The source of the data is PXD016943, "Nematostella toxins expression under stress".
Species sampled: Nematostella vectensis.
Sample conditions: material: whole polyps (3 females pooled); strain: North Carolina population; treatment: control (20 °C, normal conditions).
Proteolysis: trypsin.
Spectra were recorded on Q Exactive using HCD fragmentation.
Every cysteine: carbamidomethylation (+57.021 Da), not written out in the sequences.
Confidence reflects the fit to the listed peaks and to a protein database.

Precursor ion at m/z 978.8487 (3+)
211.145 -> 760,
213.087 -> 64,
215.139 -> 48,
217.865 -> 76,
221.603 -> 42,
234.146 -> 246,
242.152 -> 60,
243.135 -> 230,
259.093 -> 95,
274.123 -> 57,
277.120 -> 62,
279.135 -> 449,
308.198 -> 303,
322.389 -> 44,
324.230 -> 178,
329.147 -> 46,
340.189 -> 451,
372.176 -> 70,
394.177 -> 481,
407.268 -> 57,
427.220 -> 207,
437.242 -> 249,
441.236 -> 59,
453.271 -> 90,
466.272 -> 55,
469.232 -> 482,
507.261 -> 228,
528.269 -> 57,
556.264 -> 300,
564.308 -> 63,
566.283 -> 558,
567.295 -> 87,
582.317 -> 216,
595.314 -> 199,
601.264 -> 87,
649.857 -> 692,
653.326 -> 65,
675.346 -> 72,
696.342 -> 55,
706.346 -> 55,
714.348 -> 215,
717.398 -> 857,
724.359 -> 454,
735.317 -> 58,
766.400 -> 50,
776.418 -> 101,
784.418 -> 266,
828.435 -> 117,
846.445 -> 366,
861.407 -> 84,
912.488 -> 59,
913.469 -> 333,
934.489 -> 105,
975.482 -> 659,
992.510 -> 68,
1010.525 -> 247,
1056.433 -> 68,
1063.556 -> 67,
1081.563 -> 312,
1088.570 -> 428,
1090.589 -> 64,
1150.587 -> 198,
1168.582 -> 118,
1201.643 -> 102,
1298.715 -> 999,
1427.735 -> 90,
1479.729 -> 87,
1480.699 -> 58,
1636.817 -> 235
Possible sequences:
- ASPPIEEPLFSPLEEPLLEEPLLCSK: 0.99
Precursor mass error: +8.8 ppm
Share of listed intensity explained: 76%
Bonds covered: 16 of 25
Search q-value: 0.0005
Protein: VWFA domain-containing protein (NEMVEDRAFT_v1g242423, A7S2L7)
Position in protein: 183-208
Measured neutral mass: 2933.524 Da
Cleavage: one end was not made by the enzyme
Stretches of unproven order: A1-I5, P8-L9, P12-E14, P21-L22, S25-K26
Interpreted peaks: {"211.145": "int PI", "215.139": "int IE-CO", "234.146": "y2", "243.135": "int IE", "259.093": "int EE", "274.123": "int LC", "308.198": "int PPI", "324.230": "int PLL", "340.189": "int PIE", "372.176": "int IEE", "394.177": "y3", "427.220": "int SPLE", "437.242": "int PPIE", "453.271": "int EPLL", "466.272": "b5", "469.232": "int PIEE", "507.261": "y4", "566.283": "int PPIEE", "582.317": "int PLLEE", "595.314": "b6", "649.857": "y11++", "706.346": "b7-H2O", "717.398": "y6", "724.359": "b7", "828.435": "y7-H2O", "846.445": "y7", "934.489": "b9", "975.482": "y8", "992.510": "y17-NH3++", "1063.556": "b10-H2O", "1081.563": "b10", "1088.570": "y9", "1150.587": "b11-H2O", "1168.582": "b11", "1201.643": "y10", "1298.715": "y11", "1427.735": "y12", "1636.817": "b15"}